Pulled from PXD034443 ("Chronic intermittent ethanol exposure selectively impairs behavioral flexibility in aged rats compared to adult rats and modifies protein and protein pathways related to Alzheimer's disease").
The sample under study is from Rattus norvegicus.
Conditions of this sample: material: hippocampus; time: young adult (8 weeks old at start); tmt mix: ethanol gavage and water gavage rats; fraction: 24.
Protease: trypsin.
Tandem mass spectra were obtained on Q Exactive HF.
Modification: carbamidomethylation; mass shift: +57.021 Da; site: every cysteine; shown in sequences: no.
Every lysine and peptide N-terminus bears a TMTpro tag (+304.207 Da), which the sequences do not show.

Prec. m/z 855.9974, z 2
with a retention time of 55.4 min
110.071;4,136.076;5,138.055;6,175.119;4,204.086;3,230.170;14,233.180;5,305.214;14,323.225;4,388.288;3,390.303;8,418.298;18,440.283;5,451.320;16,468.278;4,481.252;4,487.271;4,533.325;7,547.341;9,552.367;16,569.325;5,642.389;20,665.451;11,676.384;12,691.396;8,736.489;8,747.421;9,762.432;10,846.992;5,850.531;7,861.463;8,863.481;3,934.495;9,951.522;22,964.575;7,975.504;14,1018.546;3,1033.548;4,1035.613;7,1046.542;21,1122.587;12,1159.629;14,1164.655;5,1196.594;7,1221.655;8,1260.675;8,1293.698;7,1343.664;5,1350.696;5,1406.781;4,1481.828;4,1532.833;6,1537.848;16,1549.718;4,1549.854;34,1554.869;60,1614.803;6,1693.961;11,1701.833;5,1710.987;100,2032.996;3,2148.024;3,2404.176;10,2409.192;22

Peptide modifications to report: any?
Negative.

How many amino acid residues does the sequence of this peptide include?
10 residues in total.

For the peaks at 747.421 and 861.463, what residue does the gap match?
For a gap of 114.042, the match is asparagine (N), with residue mass 114.043.

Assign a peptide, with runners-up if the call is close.
LEEANNALTK, very high, 99%

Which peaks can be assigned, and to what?
ion	m/z
cleaved tag	305.21
a1	390.30
b1	418.30
y1	451.32
b2	547.34
y2	552.37
y3	665.45
b3	676.38
y4	736.49
b4	747.42
prec-H2O(2+)	846.99
y5	850.53
b5	861.46
y6	964.58
b6	975.50
a7	1018.55
y7	1035.61
b7	1046.54
b8	1159.63
y8	1164.66
b9	1260.68
y9	1293.70
prec	1710.99

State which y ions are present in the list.
y1, y2, y3, y4, y5, y6, y7, y8 and y9.